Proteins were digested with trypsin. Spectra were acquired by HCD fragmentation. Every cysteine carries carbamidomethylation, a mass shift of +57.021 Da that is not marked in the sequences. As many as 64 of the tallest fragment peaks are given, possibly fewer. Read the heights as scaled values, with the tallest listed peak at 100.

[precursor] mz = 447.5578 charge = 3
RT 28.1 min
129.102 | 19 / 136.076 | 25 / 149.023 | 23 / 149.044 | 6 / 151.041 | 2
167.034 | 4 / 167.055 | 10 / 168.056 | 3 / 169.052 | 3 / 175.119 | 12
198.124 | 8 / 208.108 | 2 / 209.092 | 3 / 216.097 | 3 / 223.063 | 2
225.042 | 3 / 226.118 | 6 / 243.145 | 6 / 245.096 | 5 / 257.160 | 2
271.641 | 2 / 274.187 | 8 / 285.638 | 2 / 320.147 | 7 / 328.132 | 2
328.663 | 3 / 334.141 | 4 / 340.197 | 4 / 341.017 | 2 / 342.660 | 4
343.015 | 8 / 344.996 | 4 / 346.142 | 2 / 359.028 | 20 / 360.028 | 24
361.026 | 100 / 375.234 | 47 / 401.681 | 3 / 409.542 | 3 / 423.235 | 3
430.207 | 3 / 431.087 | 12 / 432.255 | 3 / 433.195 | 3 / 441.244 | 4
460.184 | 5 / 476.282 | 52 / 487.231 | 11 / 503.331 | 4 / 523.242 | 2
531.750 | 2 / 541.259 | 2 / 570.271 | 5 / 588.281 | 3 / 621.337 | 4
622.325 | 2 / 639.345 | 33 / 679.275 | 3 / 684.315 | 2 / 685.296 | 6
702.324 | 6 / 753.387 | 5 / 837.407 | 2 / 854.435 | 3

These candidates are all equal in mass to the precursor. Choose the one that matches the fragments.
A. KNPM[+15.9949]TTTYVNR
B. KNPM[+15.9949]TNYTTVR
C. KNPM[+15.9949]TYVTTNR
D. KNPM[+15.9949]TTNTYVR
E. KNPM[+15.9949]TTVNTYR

B; KNPM[+15.9949]TNYTTVR. Counting the matched b and y ions gives 7 for A, 13 for B, 7 for C, 8 for D and 7 for E.

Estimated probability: 99%
Fragment assignments:
mz,ion
175.119,y1
274.187,y2
375.234,y3
476.282,y4
639.345,y5
753.387,y6
854.435,y7
243.145,b2
340.197,b3
487.231,b4
588.281,b5
702.324,b6
433.195,b7++
257.160,y2-NH3
621.337,y5-H2O
622.325,y5-NH3
837.407,y7-NH3
226.118,b2-NH3
423.235,b4-CH4SO
570.271,b5-H2O
285.638,b5-H2O++
684.315,b6-H2O
685.296,b6-NH3
342.660,b6-H2O++
216.097,internal-TN
245.096,internal-PM[+15.9949]
328.132,internal-PM[+15.9949]T-H2O
346.142,internal-PM[+15.9949]T
460.184,internal-NPM[+15.9949]T
136.076,imm. Y